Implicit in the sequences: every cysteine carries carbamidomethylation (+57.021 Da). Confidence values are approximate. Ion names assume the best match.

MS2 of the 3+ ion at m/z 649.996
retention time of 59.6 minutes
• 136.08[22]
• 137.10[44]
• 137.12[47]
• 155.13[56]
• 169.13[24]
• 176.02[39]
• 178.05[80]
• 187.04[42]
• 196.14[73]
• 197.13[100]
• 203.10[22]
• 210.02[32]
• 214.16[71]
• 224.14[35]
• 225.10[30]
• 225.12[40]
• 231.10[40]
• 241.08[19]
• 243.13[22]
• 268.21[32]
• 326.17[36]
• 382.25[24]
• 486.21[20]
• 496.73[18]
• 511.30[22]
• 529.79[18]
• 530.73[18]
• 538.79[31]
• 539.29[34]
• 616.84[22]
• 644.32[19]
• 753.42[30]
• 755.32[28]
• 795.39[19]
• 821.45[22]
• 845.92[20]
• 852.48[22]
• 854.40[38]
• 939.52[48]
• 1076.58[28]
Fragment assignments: [(155.13, "y1+"), (268.21, "y2+"), (382.25, "y3+"), (511.30, "y4+"), (753.42, "y6+"), (852.48, "y7+"), (939.52, "y8+"), (1076.58, "y9+"), (538.79, "y9++"), (616.84, "y11++"), (137.12, "y1-H2O+"), (529.79, "y9-H2O++"), (224.14, "b2-H2O+"), (225.12, "b2-NH3+"), (326.17, "b3-NH3+"), (755.32, "b7-H2O+"), (854.40, "b8-H2O+"), (214.16, "a2+"), (644.32, "precursor-NH3+++"), (203.10, "TE-CO internal"), (231.10, "TE internal"), (243.13, "IE internal"), (539.29, "y9++ isotope")]
Candidate: QLTEEDGVHSVIEENIK[+8.0142]
Assignment confidence: 99%
Modified residues: a heavy SILAC label on K17; Formula: C76[13C]6H134N20[15N]2O32; Explained intensity: 55%; Cleavages seen: 9 of 16; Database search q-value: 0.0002; Source protein: Acetyl-CoA carboxylase 1 (ACACA, Q13085); Neutral mass: 1946.966 Da

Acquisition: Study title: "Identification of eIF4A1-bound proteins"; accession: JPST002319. Origin (species): Homo sapiens. Conditions of this sample: strain: HEK293; material: cells; extract: streptavidin pulldown; silac mix: light naive cells vs heavy SBP-tagged eIF4A1-expressing cells. Protease: trypsin. For these measurements the instrument was Q Exactive.